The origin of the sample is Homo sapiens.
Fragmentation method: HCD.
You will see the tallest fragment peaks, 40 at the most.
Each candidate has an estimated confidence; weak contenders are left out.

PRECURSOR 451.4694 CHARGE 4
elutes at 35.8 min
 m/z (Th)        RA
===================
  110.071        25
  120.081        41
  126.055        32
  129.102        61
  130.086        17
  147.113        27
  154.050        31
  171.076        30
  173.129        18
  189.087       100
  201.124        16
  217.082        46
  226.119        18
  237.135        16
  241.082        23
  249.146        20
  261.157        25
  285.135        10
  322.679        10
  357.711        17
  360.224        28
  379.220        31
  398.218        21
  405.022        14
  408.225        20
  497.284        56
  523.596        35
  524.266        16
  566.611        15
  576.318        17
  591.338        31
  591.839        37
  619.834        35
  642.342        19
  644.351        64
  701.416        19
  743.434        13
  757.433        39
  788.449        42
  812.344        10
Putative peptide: SEEEDKDGGVLFHVNK (confidence 90%)
Modified residues: none
Monoisotopic mass: 1801.8483 Da
Error: +0.1 ppm
Intensity explained: 56%
Backbone bonds with an ion: 7 of 15
Peak annotations: 110.071 [H immonium], 120.081 [F immonium], 129.102 [y1-18], 130.086 [y1-17], 147.113 [y1], 189.087 [a2], 217.082 [b2], 237.135 [internal-HV], 249.146 [y4^2+], 261.157 [y2], 285.135 [internal-FH], 322.679 [y5^2+], 360.224 [y3], 379.220 [y6^2+], 398.218 [internal-LFH], 497.284 [y4], 644.351 [y5], 757.433 [y6]